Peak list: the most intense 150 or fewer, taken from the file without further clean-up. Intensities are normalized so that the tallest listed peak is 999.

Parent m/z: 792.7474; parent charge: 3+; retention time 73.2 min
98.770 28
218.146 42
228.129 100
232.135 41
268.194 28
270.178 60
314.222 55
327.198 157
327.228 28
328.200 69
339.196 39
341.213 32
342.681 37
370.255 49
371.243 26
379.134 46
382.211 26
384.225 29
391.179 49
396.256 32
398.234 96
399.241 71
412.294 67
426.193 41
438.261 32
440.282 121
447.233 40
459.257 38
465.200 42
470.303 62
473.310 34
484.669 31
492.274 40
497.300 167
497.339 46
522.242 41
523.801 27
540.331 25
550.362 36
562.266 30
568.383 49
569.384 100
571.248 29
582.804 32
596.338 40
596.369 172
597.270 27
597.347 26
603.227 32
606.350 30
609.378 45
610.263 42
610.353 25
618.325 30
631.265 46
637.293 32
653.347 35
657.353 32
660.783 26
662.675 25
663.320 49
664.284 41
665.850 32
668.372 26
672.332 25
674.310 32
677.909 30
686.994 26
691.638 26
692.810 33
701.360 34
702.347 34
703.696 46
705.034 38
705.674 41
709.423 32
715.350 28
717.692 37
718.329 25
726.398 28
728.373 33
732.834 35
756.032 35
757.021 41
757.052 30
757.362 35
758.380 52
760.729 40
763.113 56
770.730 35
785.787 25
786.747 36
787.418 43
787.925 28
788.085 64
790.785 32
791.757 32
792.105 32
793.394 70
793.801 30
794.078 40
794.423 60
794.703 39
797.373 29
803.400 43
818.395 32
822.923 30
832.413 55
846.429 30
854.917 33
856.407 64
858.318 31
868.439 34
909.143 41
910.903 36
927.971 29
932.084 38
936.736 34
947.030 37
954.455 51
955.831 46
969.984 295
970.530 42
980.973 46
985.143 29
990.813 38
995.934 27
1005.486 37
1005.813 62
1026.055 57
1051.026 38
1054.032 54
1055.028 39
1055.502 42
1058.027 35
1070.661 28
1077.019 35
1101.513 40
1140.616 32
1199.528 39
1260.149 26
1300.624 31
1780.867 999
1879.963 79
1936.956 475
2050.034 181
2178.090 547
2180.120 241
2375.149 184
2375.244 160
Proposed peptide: VVAGIGVPQITAVMDC[Carbamidomethyl]YEVAKR
Probability correct: 0.90
Modified residues: carbamidomethylation on C16 | Mass error: -5.8 ppm | Cleavages seen: 7 of 21 | Order not shown by the fragments: P8-E18, V19-R22
Fragment annotation:
b3 270.178
b4 327.198
b4 M+1 328.200
int VAGI 341.213
b5 440.282
y4 473.310
b6 497.300
b7 596.369
int PQITAV 610.353
precursor-18(3+) 786.747
y19(2+) 1054.032
y15 1780.867
y16 1879.963
y17 1936.956
y18 2050.034
y20 2178.090

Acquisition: Cleaved with trypsin.